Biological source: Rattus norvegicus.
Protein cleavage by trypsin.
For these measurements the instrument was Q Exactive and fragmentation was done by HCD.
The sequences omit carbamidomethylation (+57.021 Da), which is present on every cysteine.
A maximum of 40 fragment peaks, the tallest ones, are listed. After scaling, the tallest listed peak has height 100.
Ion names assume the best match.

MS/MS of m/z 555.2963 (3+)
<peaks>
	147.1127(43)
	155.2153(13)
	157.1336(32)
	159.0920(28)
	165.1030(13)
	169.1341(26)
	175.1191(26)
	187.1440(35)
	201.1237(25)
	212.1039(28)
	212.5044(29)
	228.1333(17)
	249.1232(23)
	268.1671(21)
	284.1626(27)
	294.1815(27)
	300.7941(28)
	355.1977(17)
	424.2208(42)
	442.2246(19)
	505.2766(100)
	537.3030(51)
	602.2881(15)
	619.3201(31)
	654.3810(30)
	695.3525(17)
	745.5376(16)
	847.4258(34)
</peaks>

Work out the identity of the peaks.
| m/z | ion |
|---|---|
| 147.1127 | y_1 +K |
| 294.1815 | y_2 +F |
| 505.2766 | y_4 +PN |
| 619.3201 | y_5 +N |
| 847.4258 | y_7 +DL |
| 424.2208 | y_7^2 |
| 284.1626 | b_3 +SPV |
| 355.1977 | b_4 +A |
| 442.2246 | b_5 +S |
| 654.3810 | b_7 +IV |
| 602.2881 | y_5-NH3 |
| 537.3030 | b_6-H2O |
| 201.1237 | int SI |
| 212.1039 | int NP |
| 228.1333 | int LN |
| 268.1671 | int PVA |

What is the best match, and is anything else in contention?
{"SPVASIVYDLNPNFK": 0.99}

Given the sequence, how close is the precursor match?
Compared with the calculated m/z (555.2945), the error amounts to +3.2 ppm.

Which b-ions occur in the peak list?
b3, b4, b5 and b7.

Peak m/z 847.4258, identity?
The peak at m/z 847.4258 comes from y_7, that is, the last 7 residues (DLNPNFK), charge 1+.